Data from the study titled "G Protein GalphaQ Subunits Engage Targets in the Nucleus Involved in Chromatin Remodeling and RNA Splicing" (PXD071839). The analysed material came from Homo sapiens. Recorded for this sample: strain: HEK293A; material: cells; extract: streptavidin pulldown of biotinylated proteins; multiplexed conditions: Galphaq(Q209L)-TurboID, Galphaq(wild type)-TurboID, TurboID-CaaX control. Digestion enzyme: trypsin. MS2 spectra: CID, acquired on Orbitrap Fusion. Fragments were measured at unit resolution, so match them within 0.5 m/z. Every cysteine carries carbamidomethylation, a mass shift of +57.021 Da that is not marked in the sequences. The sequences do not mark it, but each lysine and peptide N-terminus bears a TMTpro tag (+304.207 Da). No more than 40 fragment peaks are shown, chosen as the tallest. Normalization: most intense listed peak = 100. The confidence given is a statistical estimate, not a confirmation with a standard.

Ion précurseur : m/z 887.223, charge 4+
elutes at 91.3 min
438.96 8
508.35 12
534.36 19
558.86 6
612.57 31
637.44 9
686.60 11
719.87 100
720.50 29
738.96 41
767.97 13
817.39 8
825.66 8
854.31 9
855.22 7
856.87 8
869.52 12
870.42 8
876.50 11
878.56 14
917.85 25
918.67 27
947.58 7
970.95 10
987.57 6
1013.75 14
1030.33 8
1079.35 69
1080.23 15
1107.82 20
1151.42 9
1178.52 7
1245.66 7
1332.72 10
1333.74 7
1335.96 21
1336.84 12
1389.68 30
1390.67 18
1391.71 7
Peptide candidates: {"TQPGEGLEESGPPQPGGKEDAPAAEGK": "near certain"}
Modifications: only the fixed ones; Chemical formula: C134[13C]21H248N34[15N]6O53; Monoisotopic mass: 3544.8467 Da; Explained intensity: 74%; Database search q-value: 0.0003; From protein: Glutamate-rich protein 5 (ERICH5, Q6P6B1); Measured neutral mass: 3544.863 Da; Residues the ladder does not order: T1-Q2, P3-E5, G6-L7, P12-Q14, G16-K18, E19-D20, P22-A24, G26-K27
Matched peaks:
438.96 y6²⁺
508.35 y2
534.36 b2
558.86 b8²⁺
612.57 y13³⁺
637.44 y3
719.87 y16³⁺
738.96 y17³⁺
767.97 y18³⁺
817.39 b5
856.87 b14²⁺
869.52 y12²⁺
876.50 y6
917.85 y13²⁺
947.58 y7
987.57 b7
1079.35 y16²⁺
1107.82 y17²⁺
1151.42 y18²⁺
1178.52 b18²⁺
1245.66 b9
1332.72 b10
1333.74 b10 M+1
1335.96 b21²⁺
1389.68 b11
1390.67 b11 M+1